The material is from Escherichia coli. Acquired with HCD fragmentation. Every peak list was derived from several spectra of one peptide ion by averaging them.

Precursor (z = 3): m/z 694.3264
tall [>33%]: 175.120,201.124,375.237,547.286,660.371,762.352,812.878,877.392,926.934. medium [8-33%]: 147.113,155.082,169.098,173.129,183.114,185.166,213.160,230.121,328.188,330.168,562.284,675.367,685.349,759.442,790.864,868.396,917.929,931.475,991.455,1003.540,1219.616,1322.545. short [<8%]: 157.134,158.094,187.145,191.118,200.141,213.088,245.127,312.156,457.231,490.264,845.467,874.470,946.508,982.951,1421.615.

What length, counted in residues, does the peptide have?
19 amino acid residues.

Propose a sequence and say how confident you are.
VEVETPEENTGDVIGDLSR and a sodium ion in place of a proton (+21.982 Da), position not fixed by the fragments
How sure: very strong

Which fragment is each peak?
- y1, 175.120
- y3, 375.237
- y4, 490.264
- y5, 547.286
- y6, 660.371
- y7, 759.442
- y14(2+), 762.352
- y15(2+), 812.878
- y16(2+), 877.392
- y17(2+), 926.934
- y18(2+), 991.455
- b3, 328.188
- b4, 457.231
- b12, 1322.545
- b13, 1421.615
- y1-17, 158.094
- y2-17, 245.127
- y16-18(2+), 868.396
- y17-18(2+), 917.929
- y18-17(2+), 982.951
- a2, 201.124
- internal VI-28, 185.166
- internal VI, 213.160
- internal VET-18, 312.156
- internal VET, 330.168

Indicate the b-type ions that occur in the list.
b3, b4, b12 and b13.

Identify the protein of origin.
Elongation factor G (fusA, P0A6M8), residues 619 to 637.

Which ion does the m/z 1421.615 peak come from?
You are looking at b13 at m/z 1421.615, which corresponds to the first 13 residues (VEVETPEENTGDV), charge 1+.